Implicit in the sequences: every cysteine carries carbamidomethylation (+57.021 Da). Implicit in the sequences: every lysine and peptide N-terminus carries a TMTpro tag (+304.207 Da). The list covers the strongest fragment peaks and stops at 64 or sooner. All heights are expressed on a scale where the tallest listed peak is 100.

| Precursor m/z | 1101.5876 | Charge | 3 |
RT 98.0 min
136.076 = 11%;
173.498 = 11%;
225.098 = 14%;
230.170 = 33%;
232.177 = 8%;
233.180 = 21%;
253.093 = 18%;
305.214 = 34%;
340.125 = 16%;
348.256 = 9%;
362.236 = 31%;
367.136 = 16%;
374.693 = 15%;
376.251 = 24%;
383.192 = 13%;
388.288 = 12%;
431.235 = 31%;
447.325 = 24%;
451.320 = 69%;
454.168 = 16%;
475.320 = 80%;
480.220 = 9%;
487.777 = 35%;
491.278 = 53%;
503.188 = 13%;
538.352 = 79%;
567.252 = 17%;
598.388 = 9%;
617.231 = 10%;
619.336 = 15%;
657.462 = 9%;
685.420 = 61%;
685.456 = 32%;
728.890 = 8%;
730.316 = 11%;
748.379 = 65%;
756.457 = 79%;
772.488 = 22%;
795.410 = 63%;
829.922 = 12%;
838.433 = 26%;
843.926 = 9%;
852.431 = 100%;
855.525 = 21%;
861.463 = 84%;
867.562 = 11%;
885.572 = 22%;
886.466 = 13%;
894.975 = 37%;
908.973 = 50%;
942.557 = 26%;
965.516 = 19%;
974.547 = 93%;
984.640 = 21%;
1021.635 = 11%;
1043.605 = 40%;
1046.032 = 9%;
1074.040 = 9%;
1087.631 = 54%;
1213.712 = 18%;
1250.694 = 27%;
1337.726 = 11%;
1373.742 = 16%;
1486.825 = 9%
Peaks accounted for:
451.320: y1
538.352: y2
685.420: y3
756.457: y4
855.525: y5
942.557: y6
1043.605: y7
1213.712: y9
1373.742: y10
1486.825: y11
376.251: b1
491.278: b2
619.336: b3
748.379: b4
861.463: b5
974.547: b6
1087.631: b7
1250.694: b8
1337.726: b9
795.410: b11^2
852.431: b12^2
908.973: b13^2
965.516: b14^2
1074.040: b16^2
728.890: b10-H2O^2
843.926: b12-NH3^2
348.256: a1
225.098: int. SH
253.093: int. HD
340.125: int. SHD
367.136: int. HDN
454.168: int. SHDN
480.220: int. HDNI
503.188: int. YSHD
136.076: immonium Y
305.214: cleaved tag
Possible peptides:
- ADQELLLYSHDNIICGITSVAFSK (secure)
Modifications: only the fixed ones
Formula: C135[13C]14H238N32[15N]4O45S
Precursor mass error: -3.1 ppm
Matched intensity: 68%
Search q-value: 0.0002
Protein: Guanine nucleotide-binding protein subunit beta-4 (Gnb4, O35353)
Organism: Rattus norvegicus
Residues the ladder does not order: H10-D11

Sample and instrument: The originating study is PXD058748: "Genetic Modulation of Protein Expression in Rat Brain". Biological source: Rattus norvegicus. The proteins had been digested by trypsin. Which instrument and fragmentation? Orbitrap Fusion and HCD.